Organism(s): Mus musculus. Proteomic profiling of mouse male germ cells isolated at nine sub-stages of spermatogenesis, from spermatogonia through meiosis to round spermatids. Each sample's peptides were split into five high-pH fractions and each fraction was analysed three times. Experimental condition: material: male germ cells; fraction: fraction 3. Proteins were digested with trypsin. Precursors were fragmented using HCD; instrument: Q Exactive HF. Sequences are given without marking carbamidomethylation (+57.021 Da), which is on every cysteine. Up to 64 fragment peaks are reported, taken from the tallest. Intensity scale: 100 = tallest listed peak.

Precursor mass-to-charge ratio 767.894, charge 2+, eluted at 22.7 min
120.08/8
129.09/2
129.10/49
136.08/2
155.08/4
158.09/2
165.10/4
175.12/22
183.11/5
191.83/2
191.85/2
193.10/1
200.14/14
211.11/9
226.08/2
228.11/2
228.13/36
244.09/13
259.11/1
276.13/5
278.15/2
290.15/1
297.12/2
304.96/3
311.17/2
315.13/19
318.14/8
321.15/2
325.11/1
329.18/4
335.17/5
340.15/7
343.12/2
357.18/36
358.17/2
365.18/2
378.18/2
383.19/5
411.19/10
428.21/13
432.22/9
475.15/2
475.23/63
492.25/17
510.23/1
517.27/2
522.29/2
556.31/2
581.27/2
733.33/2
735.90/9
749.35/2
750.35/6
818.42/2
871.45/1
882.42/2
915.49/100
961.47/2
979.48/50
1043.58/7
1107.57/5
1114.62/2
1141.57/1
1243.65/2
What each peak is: 175.12 -> y1+; 510.23 -> y4+; 581.27 -> y5+; 882.42 -> y8+; 979.48 -> y9+; 1107.57 -> y10+; 228.13 -> b2+; 357.18 -> b3+; 428.21 -> b4+; 556.31 -> b5+; 158.09 -> y1-NH3+; 517.27 -> y5-CH4SO+; 915.49 -> y9-CH4SO+; 961.47 -> y9-H2O+; 1043.58 -> y10-CH4SO+; 1114.62 -> y11-CH4SO+; 211.11 -> b2-NH3+; 340.15 -> b3-NH3+; 411.19 -> b4-NH3+; 200.14 -> a2+; 329.18 -> a3+; 735.90 -> parent-CH4SO++; 297.12 -> NEA-H2O internal; 315.13 -> NEA internal
Best candidate: LNEAKPSTIATSM[+15.9949]R
Match confidence: confident
Formula: C63H111N19O23S
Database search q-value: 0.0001
Taxon: Mus musculus
Order taken from the database: L1-N2, S7-I9, T11-M13